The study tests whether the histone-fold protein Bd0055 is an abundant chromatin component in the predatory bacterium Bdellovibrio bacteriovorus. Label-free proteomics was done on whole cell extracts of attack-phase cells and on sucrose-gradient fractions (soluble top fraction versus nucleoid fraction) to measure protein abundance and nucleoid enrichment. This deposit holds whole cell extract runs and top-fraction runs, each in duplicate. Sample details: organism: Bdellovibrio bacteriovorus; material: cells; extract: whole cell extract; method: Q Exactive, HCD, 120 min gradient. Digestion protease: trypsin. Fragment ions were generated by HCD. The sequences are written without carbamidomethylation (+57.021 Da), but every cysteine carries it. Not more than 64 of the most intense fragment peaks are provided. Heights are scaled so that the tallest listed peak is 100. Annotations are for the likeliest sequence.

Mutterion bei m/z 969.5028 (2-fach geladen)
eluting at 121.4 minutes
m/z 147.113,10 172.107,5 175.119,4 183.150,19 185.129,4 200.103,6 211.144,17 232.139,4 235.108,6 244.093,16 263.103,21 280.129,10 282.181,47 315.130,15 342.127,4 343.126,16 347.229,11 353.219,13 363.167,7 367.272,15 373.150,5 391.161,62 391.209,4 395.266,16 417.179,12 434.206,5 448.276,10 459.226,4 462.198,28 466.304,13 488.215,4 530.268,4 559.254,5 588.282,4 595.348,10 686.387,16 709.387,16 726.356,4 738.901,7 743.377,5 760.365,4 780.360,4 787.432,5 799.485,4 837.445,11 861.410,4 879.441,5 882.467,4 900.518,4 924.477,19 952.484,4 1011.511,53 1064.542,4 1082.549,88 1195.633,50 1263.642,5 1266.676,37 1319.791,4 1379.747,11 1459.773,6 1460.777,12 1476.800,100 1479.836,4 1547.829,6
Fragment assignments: [(147.113, "y1 +K"), (347.229, "y3 +SI"), (448.276, "y4 +T"), (595.348, "y5 +F"), (709.387, "y6 +N"), (837.445, "y7 +Q"), (924.477, "y8 +S"), (1011.511, "y9 +S"), (1082.549, "y10 +A"), (1195.633, "y11 +I"), (1266.676, "y12 +A"), (1379.747, "y13 +L"), (1476.800, "y14 +P"), (738.901, "y14++"), (1547.829, "y15 +A"), (263.103, "b2 +FD"), (391.161, "b3 +Q"), (462.198, "b4 +A"), (559.254, "b5 +P"), (743.377, "b7 +LA"), (1064.542, "y10-H2O"), (1459.773, "y14-NH3"), (373.150, "b3-H2O"), (235.108, "a2"), (363.167, "a3"), (434.206, "a4"), (172.107, "internal QA-CO"), (183.150, "internal PL-CO"), (185.129, "internal LA"), (200.103, "internal QA"), (211.144, "internal PL"), (244.093, "internal DQ"), (282.181, "internal APL"), (315.130, "internal DQA"), (353.219, "internal APLA"), (395.266, "internal PLAI"), (466.304, "internal PLAIA")]
Best match: FDQAPLAIASSQNFTSIK 99%
Mods: none
Monoisotopic mass: 1936.9894 Da
Precursor error: +0.8 ppm
Matched intensity: 82%
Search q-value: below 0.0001
Protein: CUB domain-containing protein (Bd1137, Q6MNU6)
Order taken from the database: F1-D2, S16-I17